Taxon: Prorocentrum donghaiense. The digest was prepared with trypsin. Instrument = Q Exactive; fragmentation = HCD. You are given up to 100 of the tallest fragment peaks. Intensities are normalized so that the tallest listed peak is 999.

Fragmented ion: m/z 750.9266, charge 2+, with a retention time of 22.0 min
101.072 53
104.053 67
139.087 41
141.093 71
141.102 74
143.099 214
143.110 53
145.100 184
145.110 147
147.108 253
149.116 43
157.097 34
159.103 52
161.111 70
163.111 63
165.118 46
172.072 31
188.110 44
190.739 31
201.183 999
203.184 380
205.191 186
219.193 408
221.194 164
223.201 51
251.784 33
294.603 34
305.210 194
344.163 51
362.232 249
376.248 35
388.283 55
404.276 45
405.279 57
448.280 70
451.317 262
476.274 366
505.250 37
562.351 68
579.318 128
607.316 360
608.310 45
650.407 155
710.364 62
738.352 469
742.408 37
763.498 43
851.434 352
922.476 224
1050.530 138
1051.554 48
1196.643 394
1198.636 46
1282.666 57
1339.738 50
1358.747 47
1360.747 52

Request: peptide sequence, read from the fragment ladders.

The precursor has m/z 750.9266 and charge 2+, which gives a neutral mass of 1499.839 Da.

y ladder, starting at 19.018 for water plus a proton, read from the C-terminus:
y1 451.317: +432.299 = K(+304.21)
y3 650.407: +199.090 = a gap consistent with A + Q
y4 763.498: +113.091 = L/I
Taking the last y ion from MH+ leaves 737.35 = a stretch that the mass alone does not identify

b ladder, starting at 1.007 for a proton, read from the N-terminus:
b1 362.232: +361.225 = G with the terminal +304.21
b2 476.274: +114.042 = N
b3 607.316: +131.042 = M
b4 738.352: +131.036 = M
b5 851.434: +113.082 = L/I
b6 922.476: +71.042 = A
b7 1050.530: +128.054 = Q
From the last b ion to the whole peptide (MH+, less water): 432.31 = K(+304.21)

The peptide in the match is (itraq8)-GNMMLAQK(itraq8), at 1499.841 Da by calculation. The mass differences alone cannot distinguish L from I.

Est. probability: 0.99
Fragment annotation:
- Q immonium, 101.07
- M immonium, 104.05
- intact tag, 305.21
- b1, 362.23
- a2, 448.28
- y1, 451.32
- b2, 476.27
- y2-NH3, 562.35
- a3, 579.32
- b3, 607.32
- y3, 650.41
- a4, 710.36
- b4, 738.35
- prec-NH3++, 742.41
- y4, 763.50
- b5, 851.43
- b6, 922.48
- b7, 1050.53